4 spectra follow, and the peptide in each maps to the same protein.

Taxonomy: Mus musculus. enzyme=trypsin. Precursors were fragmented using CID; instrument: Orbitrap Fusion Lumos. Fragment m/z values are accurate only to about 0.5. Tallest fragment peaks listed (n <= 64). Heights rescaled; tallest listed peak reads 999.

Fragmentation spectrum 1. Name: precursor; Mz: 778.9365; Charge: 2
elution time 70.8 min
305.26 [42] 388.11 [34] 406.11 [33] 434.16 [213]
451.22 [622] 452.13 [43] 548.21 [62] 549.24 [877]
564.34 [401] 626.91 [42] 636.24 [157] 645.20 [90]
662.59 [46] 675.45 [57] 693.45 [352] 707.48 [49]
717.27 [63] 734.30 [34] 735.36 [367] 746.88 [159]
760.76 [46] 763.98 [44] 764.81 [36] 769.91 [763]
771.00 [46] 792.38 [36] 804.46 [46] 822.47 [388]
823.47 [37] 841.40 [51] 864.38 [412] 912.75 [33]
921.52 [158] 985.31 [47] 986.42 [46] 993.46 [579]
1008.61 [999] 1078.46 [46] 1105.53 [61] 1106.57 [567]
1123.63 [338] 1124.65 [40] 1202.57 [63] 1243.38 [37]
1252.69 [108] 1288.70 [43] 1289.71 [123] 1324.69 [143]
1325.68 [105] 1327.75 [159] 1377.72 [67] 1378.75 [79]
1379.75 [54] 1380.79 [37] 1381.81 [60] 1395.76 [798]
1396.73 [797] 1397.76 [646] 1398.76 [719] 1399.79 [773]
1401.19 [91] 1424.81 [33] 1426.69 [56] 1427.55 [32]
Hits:
1) (+304.21)-EDSVEELK(+304.21) - high, 99%
Matched peaks:
mz,ion
434.16,b1+
451.22,y1+
452.13,y1+ isotope
549.24,b2+
564.34,y2+
636.24,b3+
675.45,y3-H2O+
693.45,y3+
717.27,b4-H2O+
735.36,b4+
769.91,parent-H2O++
804.46,y4-H2O+
822.47,y4+
823.47,y4+ isotope
864.38,b5+
921.52,y5+
993.46,b6+
1008.61,y6+
1105.53,y7-H2O+
1106.57,b7+
1123.63,y7+
1124.65,y7+ isotope

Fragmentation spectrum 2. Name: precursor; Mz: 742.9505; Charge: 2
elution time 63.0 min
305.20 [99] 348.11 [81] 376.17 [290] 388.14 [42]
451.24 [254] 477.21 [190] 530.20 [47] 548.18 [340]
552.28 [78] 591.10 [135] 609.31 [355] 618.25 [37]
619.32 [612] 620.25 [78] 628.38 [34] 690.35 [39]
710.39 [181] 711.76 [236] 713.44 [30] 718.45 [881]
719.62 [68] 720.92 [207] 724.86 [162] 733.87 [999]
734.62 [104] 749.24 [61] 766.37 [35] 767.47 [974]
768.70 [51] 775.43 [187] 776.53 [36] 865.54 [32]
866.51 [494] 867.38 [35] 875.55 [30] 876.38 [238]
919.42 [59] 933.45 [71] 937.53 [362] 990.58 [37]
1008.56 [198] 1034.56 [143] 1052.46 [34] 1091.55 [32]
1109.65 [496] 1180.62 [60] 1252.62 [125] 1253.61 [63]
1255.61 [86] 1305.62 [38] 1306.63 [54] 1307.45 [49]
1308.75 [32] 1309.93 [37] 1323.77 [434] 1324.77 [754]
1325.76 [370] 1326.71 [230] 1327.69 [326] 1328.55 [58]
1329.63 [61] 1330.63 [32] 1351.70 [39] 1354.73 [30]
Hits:
1) (+304.21)-ATAAVGTGTK(+304.21) - high, 99%
Matched peaks:
mz,ion
348.11,a1+
376.17,b1+
451.24,y1+
477.21,b2+
530.20,b3-H2O+
548.18,b3+
552.28,y2+
609.31,y3+
619.32,b4+
620.25,b4+ isotope
690.35,a5+
710.39,y4+
718.45,b5+
719.62,b5+ isotope
733.87,parent-H2O++
767.47,y5+
775.43,b6+
776.53,b6+ isotope
866.51,y6+
867.38,y6+ isotope
876.38,b7+
919.42,y7-H2O+
933.45,b8+
937.53,y7+
990.58,y8-H2O+
1008.56,y8+
1034.56,b9+
1091.55,y9-H2O+
1109.65,y9+

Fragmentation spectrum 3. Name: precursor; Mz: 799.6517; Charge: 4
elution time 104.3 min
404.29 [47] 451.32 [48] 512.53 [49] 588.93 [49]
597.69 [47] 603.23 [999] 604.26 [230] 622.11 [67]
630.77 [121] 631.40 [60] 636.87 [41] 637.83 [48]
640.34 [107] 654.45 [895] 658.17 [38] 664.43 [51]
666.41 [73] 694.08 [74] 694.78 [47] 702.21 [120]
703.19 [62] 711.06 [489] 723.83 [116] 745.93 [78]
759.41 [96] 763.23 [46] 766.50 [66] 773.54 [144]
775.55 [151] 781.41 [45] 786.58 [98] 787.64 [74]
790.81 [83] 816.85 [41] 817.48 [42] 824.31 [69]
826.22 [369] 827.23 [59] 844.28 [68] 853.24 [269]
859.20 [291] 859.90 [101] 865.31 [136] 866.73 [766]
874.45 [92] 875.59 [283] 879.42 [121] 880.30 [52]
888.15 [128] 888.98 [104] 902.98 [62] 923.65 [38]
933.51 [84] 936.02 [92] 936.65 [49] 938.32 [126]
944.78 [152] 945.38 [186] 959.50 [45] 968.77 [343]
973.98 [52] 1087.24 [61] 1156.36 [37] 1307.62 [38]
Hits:
1) (+304.21)-VFIEETGNLIETVDAPDSSATVPESDR - high, 99%
Matched peaks:
mz,ion
404.29,b1+
603.23,y5+
604.26,y5+ isotope
630.77,y12++
654.45,b9++
664.43,b3+
666.41,y13++
702.21,y6+
703.19,y6+ isotope
711.06,b10++
723.83,y14++
773.54,y15++
775.55,b4-H2O+ or b11++
826.22,b12++
866.73,b13-H2O++
874.45,y8+
875.59,b13++
879.42,y17-H2O++
936.02,y18-H2O++
945.38,y18++
968.77,b15++
1087.24,y21++
1307.62,b9+

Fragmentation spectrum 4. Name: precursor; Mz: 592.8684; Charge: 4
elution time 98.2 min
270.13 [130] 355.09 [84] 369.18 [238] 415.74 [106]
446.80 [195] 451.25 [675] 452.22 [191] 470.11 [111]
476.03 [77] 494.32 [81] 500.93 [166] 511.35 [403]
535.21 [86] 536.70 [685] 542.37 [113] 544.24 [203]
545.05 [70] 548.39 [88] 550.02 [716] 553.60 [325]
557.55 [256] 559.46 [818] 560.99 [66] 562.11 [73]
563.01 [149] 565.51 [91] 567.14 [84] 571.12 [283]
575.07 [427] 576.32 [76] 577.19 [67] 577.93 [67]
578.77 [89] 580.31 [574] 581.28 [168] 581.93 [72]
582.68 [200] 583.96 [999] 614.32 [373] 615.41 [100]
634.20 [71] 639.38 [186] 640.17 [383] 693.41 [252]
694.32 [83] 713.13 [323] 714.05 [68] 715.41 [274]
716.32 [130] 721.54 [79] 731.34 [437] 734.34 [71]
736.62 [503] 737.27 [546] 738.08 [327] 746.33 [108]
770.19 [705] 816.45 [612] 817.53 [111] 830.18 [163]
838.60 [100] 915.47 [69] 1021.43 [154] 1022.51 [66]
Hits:
1) (+304.21)-K(+304.21)LTNVLFNHLEK(+304.21) - high, 99%
Matched peaks:
mz,ion
369.18,b1++
415.74,y4++
451.25,y1+
452.22,y1+ isotope
559.46,b9+++
580.31,y2+
581.28,y2+ isotope
639.38,b6++
693.41,y3+
694.32,y3+ isotope
713.13,b7++
737.27,b1+
738.08,b1+ isotope
770.19,b8++
816.45,y11++
838.60,b9++

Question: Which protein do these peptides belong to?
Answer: RNA polymerase II-associated protein 3 (Rpap3, Q9D706).

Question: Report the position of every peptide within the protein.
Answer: VFIEETGNLIETVDAPDSSATVPESDR (436-462), ATAAVGTGTK (463-472), KLTNVLFNHLEK (632-643), EDSVEELK (648-655).

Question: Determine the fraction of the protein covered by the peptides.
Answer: Coverage 9% (57/660 residues).